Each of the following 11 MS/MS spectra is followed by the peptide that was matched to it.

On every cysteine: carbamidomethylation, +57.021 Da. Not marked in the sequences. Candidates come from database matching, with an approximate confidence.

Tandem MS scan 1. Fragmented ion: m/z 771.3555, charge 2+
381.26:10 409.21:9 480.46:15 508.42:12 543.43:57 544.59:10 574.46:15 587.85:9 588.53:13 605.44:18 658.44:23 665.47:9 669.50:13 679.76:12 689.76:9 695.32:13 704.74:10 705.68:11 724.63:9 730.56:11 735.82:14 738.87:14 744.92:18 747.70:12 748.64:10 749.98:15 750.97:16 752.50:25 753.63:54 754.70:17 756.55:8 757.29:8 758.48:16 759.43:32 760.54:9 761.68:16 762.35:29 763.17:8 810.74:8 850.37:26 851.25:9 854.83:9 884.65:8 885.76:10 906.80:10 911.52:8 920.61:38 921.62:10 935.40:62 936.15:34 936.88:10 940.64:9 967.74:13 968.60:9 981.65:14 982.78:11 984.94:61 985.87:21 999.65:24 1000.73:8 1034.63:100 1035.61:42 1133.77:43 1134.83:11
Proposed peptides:
* GFGFVNFDDPEAAR, probability 90%
Chemical formula: C70H96N18O22; Intensity explained: 42%; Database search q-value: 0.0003
Labelled peaks:
381.26 10 a4
409.21 9 b4
480.46 15 a5
508.42 12 b5
543.43 57 y5
544.59 10 y5 M+1
574.46 15 none
587.85 9 none
588.53 13 none
605.44 18 b6-NH3
658.44 23 y6
665.47 9 none
669.50 13 y12++
679.76 12 none
689.76 9 none
695.32 13 none
704.74 10 none
705.68 11 none
724.63 9 none
730.56 11 none
735.82 14 none
738.87 14 none
744.92 18 none
747.70 12 none
748.64 10 none
749.98 15 none
750.97 16 none
752.50 25 b7-NH3
753.63 54 none
754.70 17 none
756.55 8 y7-NH3
757.29 8 none
758.48 16 none
759.43 32 none
760.54 9 none
761.68 16 none
762.35 29 none
763.17 8 none
810.74 8 none
850.37 26 none
851.25 9 none
854.83 9 none
884.65 8 b8
885.76 10 none
906.80 10 none
911.52 8 none
920.61 38 y8
921.62 10 y8 M+1
935.40 62 none
936.15 34 none
936.88 10 none
940.64 9 none
967.74 13 none
968.60 9 none
981.65 14 b9-H2O
982.78 11 b9-H2O M+1
984.94 61 none
985.87 21 none
999.65 24 b9
1000.73 8 b9 M+1
1034.63 100 y9
1035.61 42 y9 M+1
1133.77 43 y10
1134.83 11 y10 M+1

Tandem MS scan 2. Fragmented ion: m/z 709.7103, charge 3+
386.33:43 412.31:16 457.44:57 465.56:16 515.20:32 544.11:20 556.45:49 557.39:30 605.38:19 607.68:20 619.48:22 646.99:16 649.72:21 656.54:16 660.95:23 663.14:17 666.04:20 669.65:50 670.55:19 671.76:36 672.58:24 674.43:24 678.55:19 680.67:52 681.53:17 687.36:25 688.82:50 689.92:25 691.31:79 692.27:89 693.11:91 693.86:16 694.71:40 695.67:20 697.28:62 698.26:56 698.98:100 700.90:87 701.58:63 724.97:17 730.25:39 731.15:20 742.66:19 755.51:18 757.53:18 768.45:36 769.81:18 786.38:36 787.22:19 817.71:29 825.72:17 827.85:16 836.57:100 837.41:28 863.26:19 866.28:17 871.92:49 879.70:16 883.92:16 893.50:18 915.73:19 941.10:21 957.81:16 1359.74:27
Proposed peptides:
* AGELTAAELENLM[Oxidation]VIVANPR, probability 90%
Chemical formula: C91H155N25O31S; Intensity explained: 29%; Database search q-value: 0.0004
Labelled peaks:
386.33 43 y3
412.31 16 none
457.44 57 y4
465.56 16 none
515.20 32 y9++
544.11 20 none
556.45 49 y5
557.39 30 none
605.38 19 none
607.68 20 none
619.48 22 none
646.99 16 none
649.72 21 none
656.54 16 none
660.95 23 none
663.14 17 none
666.04 20 none
669.65 50 y6
670.55 19 y6 M+1
671.76 36 none
672.58 24 none
674.43 24 none
678.55 19 none
680.67 52 b13++
681.53 17 none
687.36 25 none
688.82 50 none
689.92 25 none
691.31 79 none
692.27 89 none
693.11 91 y12++
693.86 16 none
694.71 40 none
695.67 20 none
697.28 62 none
698.26 56 none
698.98 100 none
700.90 87 none
701.58 63 none
724.97 17 none
730.25 39 b14++
731.15 20 none
742.66 19 none
755.51 18 none
757.53 18 y13++
768.45 36 y7
769.81 18 none
786.38 36 b15++
787.22 19 none
817.71 29 none
825.72 17 none
827.85 16 none
836.57 100 none
837.41 28 none
863.26 19 none
866.28 17 none
871.92 49 b17++
879.70 16 none
883.92 16 none
893.50 18 none
915.73 19 y8
941.10 21 none
957.81 16 none
1359.74 27 b13

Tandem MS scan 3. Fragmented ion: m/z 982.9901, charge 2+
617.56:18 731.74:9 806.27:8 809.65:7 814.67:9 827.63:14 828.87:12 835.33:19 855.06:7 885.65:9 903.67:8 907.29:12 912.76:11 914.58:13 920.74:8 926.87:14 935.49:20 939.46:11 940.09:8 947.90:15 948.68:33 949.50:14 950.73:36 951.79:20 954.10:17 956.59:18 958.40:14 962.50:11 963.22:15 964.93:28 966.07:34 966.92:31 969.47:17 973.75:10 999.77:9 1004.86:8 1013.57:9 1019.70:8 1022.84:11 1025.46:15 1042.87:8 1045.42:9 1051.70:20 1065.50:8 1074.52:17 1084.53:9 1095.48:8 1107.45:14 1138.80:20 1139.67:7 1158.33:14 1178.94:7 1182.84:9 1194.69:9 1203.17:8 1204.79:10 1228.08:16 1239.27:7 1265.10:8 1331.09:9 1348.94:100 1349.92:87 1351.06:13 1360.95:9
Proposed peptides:
* LGGEFLPLSTPDANSAGYR, probability 90%
Chemical formula: C87H133N23O29; Intensity explained: 35%; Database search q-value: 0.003; Species: Selaginella moellendorffii
Labelled peaks:
617.56 18 b6
731.74 9 y14++
806.27 8 none
809.65 7 b8-H2O
814.67 9 none
827.63 14 b8
828.87 12 none
835.33 19 none
855.06 7 none
885.65 9 none
903.67 8 none
907.29 12 none
912.76 11 none
914.58 13 none
920.74 8 none
926.87 14 y18++
935.49 20 none
939.46 11 none
940.09 8 none
947.90 15 none
948.68 33 none
949.50 14 none
950.73 36 y9
951.79 20 y9 M+1
954.10 17 none
956.59 18 none
958.40 14 none
962.50 11 none
963.22 15 none
964.93 28 none
966.07 34 none
966.92 31 none
969.47 17 none
973.75 10 none
999.77 9 none
1004.86 8 none
1013.57 9 none
1019.70 8 none
1022.84 11 none
1025.46 15 none
1042.87 8 none
1045.42 9 none
1051.70 20 y10
1065.50 8 none
1074.52 17 none
1084.53 9 none
1095.48 8 none
1107.45 14 none
1138.80 20 y11
1139.67 7 y11 M+1
1158.33 14 none
1178.94 7 none
1182.84 9 none
1194.69 9 none
1203.17 8 none
1204.79 10 none
1228.08 16 none
1239.27 7 none
1265.10 8 none
1331.09 9 none
1348.94 100 y13
1349.92 87 y13 M+1
1351.06 13 none
1360.95 9 none

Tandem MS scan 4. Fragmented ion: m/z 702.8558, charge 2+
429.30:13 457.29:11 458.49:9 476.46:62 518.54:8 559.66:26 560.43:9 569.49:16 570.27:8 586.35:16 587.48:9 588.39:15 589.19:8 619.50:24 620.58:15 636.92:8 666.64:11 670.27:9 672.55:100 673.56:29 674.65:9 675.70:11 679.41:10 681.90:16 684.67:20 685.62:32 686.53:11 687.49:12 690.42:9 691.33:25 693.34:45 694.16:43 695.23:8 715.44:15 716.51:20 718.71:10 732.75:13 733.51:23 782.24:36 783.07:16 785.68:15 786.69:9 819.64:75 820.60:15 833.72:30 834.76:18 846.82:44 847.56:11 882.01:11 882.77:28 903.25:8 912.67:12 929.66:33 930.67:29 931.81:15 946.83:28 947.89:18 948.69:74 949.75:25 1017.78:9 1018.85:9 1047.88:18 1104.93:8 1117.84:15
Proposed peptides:
* WGNVEFPVPFGR, probability 90%
Chemical formula: C68H93N17O16; Intensity explained: 38%; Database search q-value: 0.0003
Labelled peaks:
429.30 13 none
457.29 11 b4
458.49 9 none
476.46 62 y4
518.54 8 none
559.66 26 none
560.43 9 none
569.49 16 b5-NH3
570.27 8 none
586.35 16 b5
587.48 9 none
588.39 15 none
589.19 8 none
619.50 24 none
620.58 15 none
636.92 8 none
666.64 11 none
670.27 9 none
672.55 100 y6
673.56 29 y6 M+1
674.65 9 none
675.70 11 none
679.41 10 none
681.90 16 none
684.67 20 none
685.62 32 none
686.53 11 none
687.49 12 none
690.42 9 none
691.33 25 none
693.34 45 none
694.16 43 none
695.23 8 none
715.44 15 none
716.51 20 b6-NH3
718.71 10 none
732.75 13 none
733.51 23 b6
782.24 36 none
783.07 16 none
785.68 15 none
786.69 9 none
819.64 75 y7
820.60 15 y7 M+1
833.72 30 none
834.76 18 none
846.82 44 none
847.56 11 none
882.01 11 none
882.77 28 none
903.25 8 none
912.67 12 none
929.66 33 b8
930.67 29 none
931.81 15 none
946.83 28 none
947.89 18 none
948.69 74 y8
949.75 25 y8 M+1
1017.78 9 none
1018.85 9 none
1047.88 18 y9
1104.93 8 none
1117.84 15 none

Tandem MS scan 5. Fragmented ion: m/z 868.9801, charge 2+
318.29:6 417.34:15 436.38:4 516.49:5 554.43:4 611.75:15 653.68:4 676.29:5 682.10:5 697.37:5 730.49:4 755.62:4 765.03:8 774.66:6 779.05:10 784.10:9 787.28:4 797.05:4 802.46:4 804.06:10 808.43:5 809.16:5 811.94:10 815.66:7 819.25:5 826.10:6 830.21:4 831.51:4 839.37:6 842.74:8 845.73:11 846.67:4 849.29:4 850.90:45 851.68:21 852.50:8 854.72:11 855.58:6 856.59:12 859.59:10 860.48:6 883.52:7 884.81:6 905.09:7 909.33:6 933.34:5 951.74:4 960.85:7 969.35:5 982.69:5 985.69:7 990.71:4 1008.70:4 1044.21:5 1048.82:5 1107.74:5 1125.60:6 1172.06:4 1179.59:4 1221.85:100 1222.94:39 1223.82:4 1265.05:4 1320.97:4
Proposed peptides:
* VVAFVPQLGAFQSAFR, probability 85%
* another sequence or form, probability 15%
Chemical formula: C83H125N21O20; Intensity explained: 38%; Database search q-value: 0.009
Labelled peaks:
318.29 6 none
417.34 15 b4
436.38 4 none
516.49 5 b5
554.43 4 none
611.75 15 y11++
653.68 4 none
676.29 5 none
682.10 5 none
697.37 5 none
730.49 4 none
755.62 4 y6
765.03 8 none
774.66 6 none
779.05 10 none
784.10 9 none
787.28 4 none
797.05 4 none
802.46 4 none
804.06 10 none
808.43 5 y7-H2O
809.16 5 none
811.94 10 none
815.66 7 none
819.25 5 none
826.10 6 none
830.21 4 none
831.51 4 none
839.37 6 none
842.74 8 none
845.73 11 none
846.67 4 none
849.29 4 none
850.90 45 none
851.68 21 none
852.50 8 none
854.72 11 b8
855.58 6 b8 M+1
856.59 12 none
859.59 10 none
860.48 6 none
883.52 7 y8
884.81 6 none
905.09 7 none
909.33 6 none
933.34 5 none
951.74 4 none
960.85 7 none
969.35 5 none
982.69 5 b10
985.69 7 none
990.71 4 none
1008.70 4 none
1044.21 5 none
1048.82 5 none
1107.74 5 y10-NH3
1125.60 6 none
1172.06 4 none
1179.59 4 none
1221.85 100 y11
1222.94 39 y11 M+1
1223.82 4 none
1265.05 4 none
1320.97 4 y12

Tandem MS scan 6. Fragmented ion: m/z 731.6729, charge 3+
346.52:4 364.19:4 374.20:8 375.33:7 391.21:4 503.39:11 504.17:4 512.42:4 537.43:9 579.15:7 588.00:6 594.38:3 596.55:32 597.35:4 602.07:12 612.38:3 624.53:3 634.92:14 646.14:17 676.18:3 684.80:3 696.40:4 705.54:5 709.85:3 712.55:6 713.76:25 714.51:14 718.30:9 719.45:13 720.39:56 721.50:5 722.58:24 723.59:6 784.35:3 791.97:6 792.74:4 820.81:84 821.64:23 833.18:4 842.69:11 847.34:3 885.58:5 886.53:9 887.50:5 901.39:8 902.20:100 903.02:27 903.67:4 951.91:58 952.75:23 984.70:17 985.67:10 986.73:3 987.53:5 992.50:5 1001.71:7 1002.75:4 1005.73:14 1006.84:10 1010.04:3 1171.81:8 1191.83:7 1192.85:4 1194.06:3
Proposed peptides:
* QYVYGEYVWYDNTHTVR, probability 99%
Chemical formula: C102H137N25O30; Intensity explained: 58%; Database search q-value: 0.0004
Labelled peaks:
346.52 4 none
364.19 4 none
374.20 8 none
375.33 7 none
391.21 4 none
503.39 11 y8++
504.17 4 none
512.42 4 y4
537.43 9 b4-NH3
579.15 7 none
588.00 6 none
594.38 3 none
596.55 32 y9++
597.35 4 none
602.07 12 y14+++
612.38 3 none
624.53 3 none
634.92 14 y15+++
646.14 17 y10++
676.18 3 none
684.80 3 none
696.40 4 none
705.54 5 none
709.85 3 none
712.55 6 none
713.76 25 none
714.51 14 none
718.30 9 none
719.45 13 none
720.39 56 none
721.50 5 none
722.58 24 b6-H2O
723.59 6 b6-H2O M+1
784.35 3 none
791.97 6 y12++
792.74 4 none
820.81 84 y13++
821.64 23 none
833.18 4 none
842.69 11 y7
847.34 3 none
885.58 5 b7-H2O
886.53 9 b7-NH3
887.50 5 b7-NH3 M+1
901.39 8 none
902.20 100 y14++
903.02 27 none
903.67 4 b7
951.91 58 y15++
952.75 23 none
984.70 17 b8-H2O
985.67 10 b8-H2O M+1
986.73 3 none
987.53 5 none
992.50 5 none
1001.71 7 none
1002.75 4 none
1005.73 14 y8
1006.84 10 y8 M+1
1010.04 3 none
1171.81 8 none
1191.83 7 y9
1192.85 4 y9 M+1
1194.06 3 none

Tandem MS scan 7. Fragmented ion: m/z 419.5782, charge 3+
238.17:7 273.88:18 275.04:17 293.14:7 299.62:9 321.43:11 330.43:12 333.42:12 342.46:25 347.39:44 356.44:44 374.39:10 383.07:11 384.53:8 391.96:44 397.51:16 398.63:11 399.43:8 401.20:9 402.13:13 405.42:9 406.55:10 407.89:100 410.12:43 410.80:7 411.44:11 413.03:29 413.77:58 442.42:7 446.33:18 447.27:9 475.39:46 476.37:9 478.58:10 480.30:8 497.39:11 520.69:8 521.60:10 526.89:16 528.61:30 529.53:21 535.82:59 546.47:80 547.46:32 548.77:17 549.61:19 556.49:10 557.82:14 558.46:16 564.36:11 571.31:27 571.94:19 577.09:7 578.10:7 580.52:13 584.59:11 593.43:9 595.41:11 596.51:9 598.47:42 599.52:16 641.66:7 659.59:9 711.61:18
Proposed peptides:
* QLLNEIATLNK, probability 90%
Chemical formula: C55H97N15O18; Intensity explained: 40%; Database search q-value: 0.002; Species: Selaginella moellendorffii
Labelled peaks:
238.17 7 y4++
273.88 18 y5++
275.04 17 none
293.14 7 none
299.62 9 none
321.43 11 none
330.43 12 y6++
333.42 12 none
342.46 25 none
347.39 44 b6-H2O++
356.44 44 b6++ or y3-H2O
374.39 10 y3
383.07 11 none
384.53 8 none
391.96 44 b7++
397.51 16 none
398.63 11 none
399.43 8 none
401.20 9 none
402.13 13 none
405.42 9 none
406.55 10 none
407.89 100 none
410.12 43 none
410.80 7 none
411.44 11 none
413.03 29 none
413.77 58 parent-H2O+++
442.42 7 b8++
446.33 18 none
447.27 9 none
475.39 46 y4
476.37 9 y4 M+1
478.58 10 none
480.30 8 none
497.39 11 none
520.69 8 none
521.60 10 none
526.89 16 none
528.61 30 none
529.53 21 none
535.82 59 none
546.47 80 y5
547.46 32 y5 M+1
548.77 17 none
549.61 19 none
556.49 10 none
557.82 14 none
558.46 16 none
564.36 11 none
571.31 27 none
571.94 19 none
577.09 7 none
578.10 7 none
580.52 13 none
584.59 11 none
593.43 9 none
595.41 11 none
596.51 9 none
598.47 42 b5
599.52 16 b5 M+1
641.66 7 y6-H2O
659.59 9 y6
711.61 18 b6

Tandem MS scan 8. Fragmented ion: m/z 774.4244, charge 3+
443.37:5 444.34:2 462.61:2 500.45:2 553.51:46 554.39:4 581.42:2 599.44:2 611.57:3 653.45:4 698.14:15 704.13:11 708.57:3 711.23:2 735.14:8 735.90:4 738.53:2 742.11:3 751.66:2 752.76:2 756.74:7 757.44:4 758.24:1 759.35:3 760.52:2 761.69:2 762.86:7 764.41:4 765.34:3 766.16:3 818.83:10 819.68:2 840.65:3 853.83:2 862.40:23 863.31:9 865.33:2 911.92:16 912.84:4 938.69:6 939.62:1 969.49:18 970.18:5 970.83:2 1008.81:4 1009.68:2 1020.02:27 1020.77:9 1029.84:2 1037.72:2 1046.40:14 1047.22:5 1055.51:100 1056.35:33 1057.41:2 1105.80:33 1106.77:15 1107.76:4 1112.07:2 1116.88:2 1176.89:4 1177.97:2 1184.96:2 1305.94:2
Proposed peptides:
* VIATDVSSQQLQQAPQRPNIK, probability 99%
Chemical formula: C99H169N31O33; Intensity explained: 44%; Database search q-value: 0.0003
Labelled peaks:
443.37 5 none
444.34 2 none
462.61 2 none
500.45 2 b5
553.51 46 none
554.39 4 none
581.42 2 none
599.44 2 b6
611.57 3 none
653.45 4 none
698.14 15 none
704.13 11 y19+++
708.57 3 none
711.23 2 none
735.14 8 b14++
735.90 4 none
738.53 2 none
742.11 3 none
751.66 2 none
752.76 2 none
756.74 7 none
757.44 4 none
758.24 1 none
759.35 3 none
760.52 2 none
761.69 2 none
762.86 7 none
764.41 4 none
765.34 3 none
766.16 3 none
818.83 10 y14++
819.68 2 none
840.65 3 none
853.83 2 none
862.40 23 y15++
863.31 9 none
865.33 2 none
911.92 16 y16++
912.84 4 none
938.69 6 none
939.62 1 none
969.49 18 y17++
970.18 5 none
970.83 2 none
1008.81 4 none
1009.68 2 none
1020.02 27 y18++
1020.77 9 none
1029.84 2 none
1037.72 2 none
1046.40 14 y19-H2O++ or y19-NH3++
1047.22 5 none
1055.51 100 y19++
1056.35 33 none
1057.41 2 none
1105.80 33 none
1106.77 15 none
1107.76 4 none
1112.07 2 none
1116.88 2 none
1176.89 4 none
1177.97 2 none
1184.96 2 none
1305.94 2 none

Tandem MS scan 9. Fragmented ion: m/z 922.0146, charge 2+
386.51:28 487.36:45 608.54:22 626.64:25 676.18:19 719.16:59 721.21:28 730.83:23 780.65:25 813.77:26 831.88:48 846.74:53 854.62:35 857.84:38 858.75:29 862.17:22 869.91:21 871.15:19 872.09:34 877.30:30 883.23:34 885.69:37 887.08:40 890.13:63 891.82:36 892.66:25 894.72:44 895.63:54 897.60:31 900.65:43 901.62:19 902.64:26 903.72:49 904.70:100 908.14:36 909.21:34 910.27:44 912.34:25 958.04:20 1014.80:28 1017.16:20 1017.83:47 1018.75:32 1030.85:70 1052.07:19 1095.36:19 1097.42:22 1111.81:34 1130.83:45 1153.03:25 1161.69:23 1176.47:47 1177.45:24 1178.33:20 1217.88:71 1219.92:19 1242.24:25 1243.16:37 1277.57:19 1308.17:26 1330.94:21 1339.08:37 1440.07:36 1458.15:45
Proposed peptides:
* IIASQLSIEQSSVTPAAK, probability 90%
Chemical formula: C80H139N21O28; Intensity explained: 19%; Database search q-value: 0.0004; Species: Selaginella moellendorffii
Labelled peaks:
386.51 28 y4
487.36 45 y5
608.54 22 b6-H2O
626.64 25 b6
676.18 19 none
719.16 59 none
721.21 28 y14-H2O++
730.83 23 none
780.65 25 none
813.77 26 none
831.88 48 none
846.74 53 none
854.62 35 none
857.84 38 none
858.75 29 none
862.17 22 none
869.91 21 none
871.15 19 none
872.09 34 none
877.30 30 none
883.23 34 none
885.69 37 none
887.08 40 none
890.13 63 none
891.82 36 none
892.66 25 none
894.72 44 none
895.63 54 none
897.60 31 none
900.65 43 none
901.62 19 none
902.64 26 none
903.72 49 none
904.70 100 none
908.14 36 none
909.21 34 none
910.27 44 none
912.34 25 none
958.04 20 none
1014.80 28 none
1017.16 20 none
1017.83 47 y10
1018.75 32 y10 M+1
1030.85 70 none
1052.07 19 none
1095.36 19 none
1097.42 22 none
1111.81 34 none
1130.83 45 y11
1153.03 25 none
1161.69 23 none
1176.47 47 none
1177.45 24 none
1178.33 20 none
1217.88 71 y12
1219.92 19 none
1242.24 25 none
1243.16 37 none
1277.57 19 none
1308.17 26 none
1330.94 21 y13
1339.08 37 none
1440.07 36 none
1458.15 45 b14

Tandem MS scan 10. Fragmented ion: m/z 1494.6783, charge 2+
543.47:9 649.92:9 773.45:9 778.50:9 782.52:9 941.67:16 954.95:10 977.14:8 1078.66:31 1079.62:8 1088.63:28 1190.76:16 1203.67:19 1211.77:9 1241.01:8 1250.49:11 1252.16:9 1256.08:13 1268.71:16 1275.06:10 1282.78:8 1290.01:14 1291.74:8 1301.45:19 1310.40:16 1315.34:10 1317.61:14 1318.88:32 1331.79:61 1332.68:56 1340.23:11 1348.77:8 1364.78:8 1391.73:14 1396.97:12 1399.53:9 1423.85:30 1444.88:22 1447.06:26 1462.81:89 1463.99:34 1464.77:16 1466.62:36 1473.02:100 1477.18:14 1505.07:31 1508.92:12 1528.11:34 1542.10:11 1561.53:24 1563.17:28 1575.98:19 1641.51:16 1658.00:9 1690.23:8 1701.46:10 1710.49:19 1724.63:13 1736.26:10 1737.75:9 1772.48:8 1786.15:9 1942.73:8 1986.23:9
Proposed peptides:
* SWIAEDALVEDALLMGADFYETDEER, probability 90%
Chemical formula: C131H194N30O48S; Intensity explained: 32%; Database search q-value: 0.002; Species: Selaginella moellendorffii
Labelled peaks:
543.47 9 none
649.92 9 none
773.45 9 b7
778.50 9 y6
782.52 9 none
941.67 16 y7
954.95 10 none
977.14 8 none
1078.66 31 none
1079.62 8 none
1088.63 28 y8
1190.76 16 none
1203.67 19 y9
1211.77 9 b11-H2O
1241.01 8 none
1250.49 11 none
1252.16 9 none
1256.08 13 none
1268.71 16 none
1275.06 10 none
1282.78 8 b12-H2O
1290.01 14 none
1291.74 8 none
1301.45 19 none
1310.40 16 none
1315.34 10 none
1317.61 14 none
1318.88 32 none
1331.79 61 y11
1332.68 56 y11 M+1
1340.23 11 none
1348.77 8 none
1364.78 8 none
1391.73 14 none
1396.97 12 none
1399.53 9 none
1423.85 30 none
1444.88 22 none
1447.06 26 none
1462.81 89 y12
1463.99 34 y12 M+1
1464.77 16 none
1466.62 36 none
1473.02 100 none
1477.18 14 none
1505.07 31 none
1508.92 12 b14-H2O
1528.11 34 none
1542.10 11 none
1561.53 24 none
1563.17 28 none
1575.98 19 y13
1641.51 16 none
1658.00 9 b15
1690.23 8 none
1701.46 10 none
1710.49 19 none
1724.63 13 none
1736.26 10 none
1737.75 9 none
1772.48 8 none
1786.15 9 b17
1942.73 8 none
1986.23 9 none

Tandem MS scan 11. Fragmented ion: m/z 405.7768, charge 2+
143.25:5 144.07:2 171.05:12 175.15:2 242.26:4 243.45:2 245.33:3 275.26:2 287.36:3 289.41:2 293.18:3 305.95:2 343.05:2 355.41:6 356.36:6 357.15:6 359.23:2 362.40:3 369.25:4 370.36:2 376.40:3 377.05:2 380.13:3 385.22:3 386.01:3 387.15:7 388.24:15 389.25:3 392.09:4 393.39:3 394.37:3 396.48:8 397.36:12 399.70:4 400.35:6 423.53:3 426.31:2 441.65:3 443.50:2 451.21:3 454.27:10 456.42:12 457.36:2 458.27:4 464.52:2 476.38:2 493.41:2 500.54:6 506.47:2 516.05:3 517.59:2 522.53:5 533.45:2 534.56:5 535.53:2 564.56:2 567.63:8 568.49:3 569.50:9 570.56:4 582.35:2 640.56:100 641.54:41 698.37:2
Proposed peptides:
* AVALVLPK, probability 99%
Chemical formula: C39H71N9O9; Intensity explained: 52%; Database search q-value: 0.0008
Labelled peaks:
143.25 5 a2
144.07 2 none
171.05 12 b2
175.15 2 none
242.26 4 b3
243.45 2 none
245.33 3 none
275.26 2 none
287.36 3 none
289.41 2 none
293.18 3 none
305.95 2 none
343.05 2 none
355.41 6 b4
356.36 6 none
357.15 6 none
359.23 2 none
362.40 3 none
369.25 4 none
370.36 2 none
376.40 3 none
377.05 2 none
380.13 3 none
385.22 3 none
386.01 3 none
387.15 7 none
388.24 15 none
389.25 3 none
392.09 4 none
393.39 3 none
394.37 3 none
396.48 8 none
397.36 12 none
399.70 4 none
400.35 6 none
423.53 3 none
426.31 2 none
441.65 3 none
443.50 2 none
451.21 3 none
454.27 10 b5
456.42 12 y4
457.36 2 y4 M+1
458.27 4 none
464.52 2 none
476.38 2 none
493.41 2 none
500.54 6 none
506.47 2 none
516.05 3 none
517.59 2 none
522.53 5 none
533.45 2 none
534.56 5 none
535.53 2 none
564.56 2 none
567.63 8 none
568.49 3 none
569.50 9 y5
570.56 4 y5 M+1
582.35 2 none
640.56 100 y6
641.54 41 y6 M+1
698.37 2 none

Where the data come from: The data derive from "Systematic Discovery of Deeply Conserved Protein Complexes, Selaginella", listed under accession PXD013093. The sample was obtained from Selaginella moellendorffii. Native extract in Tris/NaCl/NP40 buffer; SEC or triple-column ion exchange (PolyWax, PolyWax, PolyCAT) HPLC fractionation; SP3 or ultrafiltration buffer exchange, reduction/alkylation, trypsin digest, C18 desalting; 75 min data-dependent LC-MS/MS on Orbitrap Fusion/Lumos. For digestion, trypsin was used. Spectra were acquired on Orbitrap Fusion Lumos. Fragments were measured at unit resolution, so match them within 0.5 m/z.